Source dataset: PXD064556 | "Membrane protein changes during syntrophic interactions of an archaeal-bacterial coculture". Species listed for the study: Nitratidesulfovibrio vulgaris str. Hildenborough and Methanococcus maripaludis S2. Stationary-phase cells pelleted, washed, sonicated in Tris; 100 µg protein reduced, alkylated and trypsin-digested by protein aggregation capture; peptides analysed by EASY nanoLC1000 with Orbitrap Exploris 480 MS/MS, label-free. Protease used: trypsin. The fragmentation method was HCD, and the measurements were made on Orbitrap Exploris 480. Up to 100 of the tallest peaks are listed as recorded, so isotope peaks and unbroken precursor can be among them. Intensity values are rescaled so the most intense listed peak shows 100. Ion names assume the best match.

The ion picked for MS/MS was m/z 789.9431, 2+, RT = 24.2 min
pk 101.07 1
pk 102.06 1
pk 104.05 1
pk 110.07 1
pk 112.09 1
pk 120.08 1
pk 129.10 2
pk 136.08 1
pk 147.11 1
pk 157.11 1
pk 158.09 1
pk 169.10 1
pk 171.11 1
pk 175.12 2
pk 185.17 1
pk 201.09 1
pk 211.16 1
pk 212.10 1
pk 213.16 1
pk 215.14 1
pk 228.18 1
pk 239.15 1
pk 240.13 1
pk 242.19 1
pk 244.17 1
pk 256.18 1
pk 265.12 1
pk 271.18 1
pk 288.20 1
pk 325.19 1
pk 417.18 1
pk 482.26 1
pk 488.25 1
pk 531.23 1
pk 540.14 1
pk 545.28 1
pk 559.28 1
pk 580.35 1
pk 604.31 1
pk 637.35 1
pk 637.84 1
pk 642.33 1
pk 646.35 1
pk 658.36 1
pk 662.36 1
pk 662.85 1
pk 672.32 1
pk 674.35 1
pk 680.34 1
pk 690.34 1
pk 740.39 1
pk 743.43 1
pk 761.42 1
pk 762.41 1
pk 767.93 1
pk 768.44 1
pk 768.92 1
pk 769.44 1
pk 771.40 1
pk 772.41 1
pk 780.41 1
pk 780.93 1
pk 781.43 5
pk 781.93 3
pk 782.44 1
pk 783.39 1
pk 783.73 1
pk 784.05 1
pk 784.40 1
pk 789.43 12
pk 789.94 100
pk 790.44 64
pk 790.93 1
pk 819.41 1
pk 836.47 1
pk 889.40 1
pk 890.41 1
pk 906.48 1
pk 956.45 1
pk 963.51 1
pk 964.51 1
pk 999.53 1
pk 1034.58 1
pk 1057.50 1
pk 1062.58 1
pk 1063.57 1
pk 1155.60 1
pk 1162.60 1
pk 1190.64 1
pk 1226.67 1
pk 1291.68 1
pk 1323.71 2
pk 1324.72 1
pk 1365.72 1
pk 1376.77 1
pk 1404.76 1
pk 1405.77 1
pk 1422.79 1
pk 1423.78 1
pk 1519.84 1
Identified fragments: imm. Q 101.07; imm. R-NH3 112.09; imm. Y 136.08; y1-H2O 157.11; y1-NH3 158.09; int(PA) 169.10; y1 175.12; int(TL) 215.14; a2 228.18; b2-NH3 239.15; b2 256.18; y2-NH3 271.18; y2 288.20; int(VPAG) 325.19; b9(2+) 482.26; int(PAGVY) 488.25; b6 580.35; b12-H2O(2+) 637.35; b12(2+) 646.35; y12(2+) 662.36; b7 743.43; precursor-H2O(2+) 780.93; precursor-NH3(2+) 781.43; precursor-NH3(2+)+i 781.93; precursor-NH3(2+)+2i 782.44; precursor(2+) 789.94; precursor(2+)+i 790.44; y7 836.47; b8 906.48; b9 963.51; b9+i 964.51; y8 999.53; a10 1034.58; b10 1062.58; b11 1190.64; y11 1226.67; b12 1291.68; y12 1323.71; y12+i 1324.72; a13 1376.77; b13 1404.76; b13+i 1405.77; y13 1422.79; y13+i 1423.78
Rank 1: RVPAGVYYGVQTLR
P(correct): 0.99
Theoretical neutral mass: 1577.8678 Da | Precursor error: +2.4 ppm | Explained intensity: 85% | Bonds covered: 11 of 13 | Protein match: Aspartate ammonia-lyase (aspA, Q72AW9) | Protein's organism: Nitratidesulfovibrio vulgaris | Observed mass: 1577.872 Da | Order not shown by the fragments: A4-V6